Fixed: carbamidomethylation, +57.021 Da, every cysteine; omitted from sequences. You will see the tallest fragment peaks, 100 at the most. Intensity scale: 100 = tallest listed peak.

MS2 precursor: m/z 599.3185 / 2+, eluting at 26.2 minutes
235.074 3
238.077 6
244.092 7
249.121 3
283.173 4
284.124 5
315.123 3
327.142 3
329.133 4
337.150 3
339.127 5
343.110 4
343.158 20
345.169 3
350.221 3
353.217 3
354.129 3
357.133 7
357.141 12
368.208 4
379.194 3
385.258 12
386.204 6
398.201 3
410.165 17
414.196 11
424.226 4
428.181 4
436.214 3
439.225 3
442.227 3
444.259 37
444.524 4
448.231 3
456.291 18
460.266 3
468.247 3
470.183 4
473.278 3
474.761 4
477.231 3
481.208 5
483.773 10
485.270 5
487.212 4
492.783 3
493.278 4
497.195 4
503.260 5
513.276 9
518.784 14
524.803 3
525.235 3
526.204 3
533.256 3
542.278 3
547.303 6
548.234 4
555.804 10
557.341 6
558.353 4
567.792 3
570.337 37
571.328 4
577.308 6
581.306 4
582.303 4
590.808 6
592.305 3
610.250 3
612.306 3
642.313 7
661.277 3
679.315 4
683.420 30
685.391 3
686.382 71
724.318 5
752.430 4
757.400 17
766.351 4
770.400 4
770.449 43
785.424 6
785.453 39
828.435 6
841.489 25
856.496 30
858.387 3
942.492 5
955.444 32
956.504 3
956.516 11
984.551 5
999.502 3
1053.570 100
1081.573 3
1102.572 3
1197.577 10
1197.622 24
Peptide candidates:
  SGPDASLNAPLR: 90%
Modified residues: none
Calculated mass: 1196.6149 Da
Error: +6.3 ppm
Share of listed intensity explained: 39%
Cleavages seen: 9 of 11
Protein match: RNA polymerase sigma factor RpoH (rpoH, B8H3C3)
Neutral mass: 1196.622 Da
Cleavage: one end was not made by the enzyme
Stretches of unproven order: P10-R12
What each peak is:
284.124  int. PDA
339.127  b4-H2O
357.141  b4
385.258  y3
386.204  int. ASLN
410.165  b5-H2O
428.181  b5
456.291  y4
497.195  b6-H2O
555.804  y11^2
570.337  y5
590.808  precursor-NH3^2
683.420  y6
770.449  y7
841.489  y8
956.516  y9
1053.570  y10
1197.622  precursor

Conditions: Sample organism: Caulobacter vibrioides NA1000. Proteins were proteolysed with trypsin. Instrument used: timsTOF Pro.